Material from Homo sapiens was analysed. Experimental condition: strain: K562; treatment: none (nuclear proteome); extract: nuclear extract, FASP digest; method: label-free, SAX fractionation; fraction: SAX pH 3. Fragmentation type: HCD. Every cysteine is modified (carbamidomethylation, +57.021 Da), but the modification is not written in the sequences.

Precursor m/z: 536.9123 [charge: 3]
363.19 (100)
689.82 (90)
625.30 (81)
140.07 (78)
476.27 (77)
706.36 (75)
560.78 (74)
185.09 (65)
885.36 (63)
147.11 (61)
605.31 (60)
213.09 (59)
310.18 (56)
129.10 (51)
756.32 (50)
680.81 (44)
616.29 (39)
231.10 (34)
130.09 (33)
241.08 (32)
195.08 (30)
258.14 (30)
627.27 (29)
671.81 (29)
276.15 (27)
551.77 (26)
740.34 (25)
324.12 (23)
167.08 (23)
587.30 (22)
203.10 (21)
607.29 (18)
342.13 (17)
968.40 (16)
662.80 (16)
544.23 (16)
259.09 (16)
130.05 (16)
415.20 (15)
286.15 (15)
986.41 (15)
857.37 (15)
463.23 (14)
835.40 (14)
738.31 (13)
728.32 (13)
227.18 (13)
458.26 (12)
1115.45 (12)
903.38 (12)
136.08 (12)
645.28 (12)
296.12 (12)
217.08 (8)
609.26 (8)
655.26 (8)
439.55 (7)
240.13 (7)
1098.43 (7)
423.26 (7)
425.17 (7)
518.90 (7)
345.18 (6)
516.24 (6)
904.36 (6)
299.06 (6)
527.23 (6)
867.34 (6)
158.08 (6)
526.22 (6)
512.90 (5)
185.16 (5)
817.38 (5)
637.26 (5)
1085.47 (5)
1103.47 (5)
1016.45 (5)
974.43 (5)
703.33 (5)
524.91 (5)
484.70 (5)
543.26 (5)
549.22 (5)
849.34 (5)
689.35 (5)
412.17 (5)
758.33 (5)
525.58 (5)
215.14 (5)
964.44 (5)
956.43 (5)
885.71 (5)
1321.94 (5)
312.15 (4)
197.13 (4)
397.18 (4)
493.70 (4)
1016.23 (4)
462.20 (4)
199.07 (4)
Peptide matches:
#1 ETEEREETELSEK - 99%
Chemical formula: C64H105N17O31 | Theoretical neutral mass: 1607.7162 Da | Bonds covered: 12 of 12 | Source protein: Male-specific lethal 1 homolog (MSL1, Q68DK7) | Protein positions: 287-299
Labelled peaks: 147.11 y1 | 276.15 y2 | 363.19 y3 | 476.27 y4 | 605.31 y5 | 706.36 y6 | 835.40 y7 | 964.44 y8 | 560.78 y9++ | 625.30 y10++ | 689.82 y11++ | 740.34 y12++ | 231.10 b2 | 645.28 b5 | 129.10 y1-H2O | 130.09 y1-NH3 | 258.14 y2-H2O | 345.18 y3-H2O | 458.26 y4-H2O | 587.30 y5-H2O | 551.77 y9-H2O++ | 616.29 y10-H2O++ | 680.81 y11-H2O++ | 213.09 b2-H2O | 342.13 b3-H2O | 627.27 b5-H2O | 756.32 b6-H2O | 885.36 b7-H2O | 986.41 b8-H2O | 493.70 b8-H2O++ | 1115.45 b9-H2O | 203.10 a2 | 199.07 internal SE-H2O | 217.08 internal SE | 241.08 internal EE-H2O | 259.09 internal EE | 286.15 internal ER | 397.18 internal EER-H2O | 415.20 internal EER | 516.24 internal TEER | 544.23 internal EERE